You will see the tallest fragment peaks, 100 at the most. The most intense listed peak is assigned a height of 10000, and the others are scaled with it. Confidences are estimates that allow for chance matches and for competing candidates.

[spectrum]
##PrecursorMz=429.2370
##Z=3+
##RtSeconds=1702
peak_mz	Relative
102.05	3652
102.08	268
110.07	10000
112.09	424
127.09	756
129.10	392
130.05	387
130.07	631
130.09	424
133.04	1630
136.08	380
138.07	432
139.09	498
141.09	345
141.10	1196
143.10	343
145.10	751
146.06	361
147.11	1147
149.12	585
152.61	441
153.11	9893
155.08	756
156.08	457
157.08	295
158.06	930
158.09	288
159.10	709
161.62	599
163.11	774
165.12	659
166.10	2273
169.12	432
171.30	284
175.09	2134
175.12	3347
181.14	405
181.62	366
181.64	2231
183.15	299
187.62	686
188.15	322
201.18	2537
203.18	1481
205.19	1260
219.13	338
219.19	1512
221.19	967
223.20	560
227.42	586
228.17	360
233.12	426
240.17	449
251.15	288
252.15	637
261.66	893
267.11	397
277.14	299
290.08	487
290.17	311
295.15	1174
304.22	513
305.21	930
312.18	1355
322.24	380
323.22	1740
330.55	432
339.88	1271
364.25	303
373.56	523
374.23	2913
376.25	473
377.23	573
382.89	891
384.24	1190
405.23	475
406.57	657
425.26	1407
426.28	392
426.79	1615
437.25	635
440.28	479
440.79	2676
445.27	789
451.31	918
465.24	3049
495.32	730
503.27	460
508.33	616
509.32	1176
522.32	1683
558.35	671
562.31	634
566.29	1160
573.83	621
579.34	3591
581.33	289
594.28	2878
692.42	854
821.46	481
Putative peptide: [iTRAQ8plex]-C[Carbamidomethyl]ELGPLHR
Conf.: 99%
Precursor error: -1.8 ppm | Matched intensity: 37% | Backbone bonds with an ion: 7 of 7 | Protein: Integrin subunit alpha 5 (ITGA5, A0A8C2S177) | Position in protein: 1047-1054 | Species: Capra hircus | Observed mass: 1284.689 Da
What each peak is: 102.05 = imm E; 110.07 = imm H; 112.09 = imm R-NH3; 133.04 = imm C(cam); 158.09 = y1-NH3+; 175.12 = y1+; 261.66 = y4++; 290.17 = y5++; 295.15 = y2-NH3+; 305.21 = tag ion; 312.18 = y2+; 405.23 = internal-GPLH; 425.26 = y3+; 437.25 = a1+; 465.24 = b1+; 522.32 = y4+; 562.31 = y5-NH3+; 566.29 = a2+; 579.34 = y5+; 594.28 = b2+; 692.42 = y6+; 821.46 = y7+

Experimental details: The sample material stems from Capra hircus. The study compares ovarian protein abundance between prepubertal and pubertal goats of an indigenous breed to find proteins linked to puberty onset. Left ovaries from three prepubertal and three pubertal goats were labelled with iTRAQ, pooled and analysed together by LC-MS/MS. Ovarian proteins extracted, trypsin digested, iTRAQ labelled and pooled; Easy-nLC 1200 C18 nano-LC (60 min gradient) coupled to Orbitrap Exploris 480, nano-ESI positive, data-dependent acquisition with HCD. Conditions of this sample: strain: Anhui white goat; material: ovary; itraq mix: prepubertal and pubertal ovaries. The sample was digested using trypsin.